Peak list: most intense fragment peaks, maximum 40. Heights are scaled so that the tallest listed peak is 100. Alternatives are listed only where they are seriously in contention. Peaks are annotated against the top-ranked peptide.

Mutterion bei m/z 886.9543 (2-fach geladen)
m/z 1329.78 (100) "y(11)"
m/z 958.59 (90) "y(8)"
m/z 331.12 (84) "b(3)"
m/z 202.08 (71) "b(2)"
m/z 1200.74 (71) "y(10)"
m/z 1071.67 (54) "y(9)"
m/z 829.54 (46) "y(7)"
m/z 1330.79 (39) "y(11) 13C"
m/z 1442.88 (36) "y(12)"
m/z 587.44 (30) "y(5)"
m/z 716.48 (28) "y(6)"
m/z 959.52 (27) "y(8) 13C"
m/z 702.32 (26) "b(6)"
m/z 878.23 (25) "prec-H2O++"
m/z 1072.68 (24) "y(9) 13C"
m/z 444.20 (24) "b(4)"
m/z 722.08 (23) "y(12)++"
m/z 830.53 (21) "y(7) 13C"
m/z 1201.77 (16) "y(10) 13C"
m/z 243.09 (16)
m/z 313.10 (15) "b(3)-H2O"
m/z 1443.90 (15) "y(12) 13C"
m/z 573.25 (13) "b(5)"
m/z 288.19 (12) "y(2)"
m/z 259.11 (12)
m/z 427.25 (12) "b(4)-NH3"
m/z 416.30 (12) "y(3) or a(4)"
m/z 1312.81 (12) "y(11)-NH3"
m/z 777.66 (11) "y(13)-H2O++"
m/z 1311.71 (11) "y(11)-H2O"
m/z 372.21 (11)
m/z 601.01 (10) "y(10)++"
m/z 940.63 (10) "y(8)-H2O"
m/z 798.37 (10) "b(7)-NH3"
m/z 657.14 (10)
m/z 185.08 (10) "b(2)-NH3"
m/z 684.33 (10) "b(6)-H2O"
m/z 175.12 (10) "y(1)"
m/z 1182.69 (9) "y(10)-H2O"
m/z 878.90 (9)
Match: NSEIEEIELENGKLR
Estimated confidence: very strong, 99%
Monoisotopic mass: 1771.8952 Da | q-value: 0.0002 | Protein: Pirin domain protein (Ccel_2756, B8I7I9) | Protein positions: 137-151 | Species: Ruminiclostridium cellulolyticum | Neutral mass: 1771.894 Da

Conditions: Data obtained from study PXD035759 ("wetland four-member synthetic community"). Cleavage enzyme: trypsin. Instrument: LTQ Orbitrap Elite (fragmentation by HCD). The fragment scans are low resolution (about ±0.5 m/z).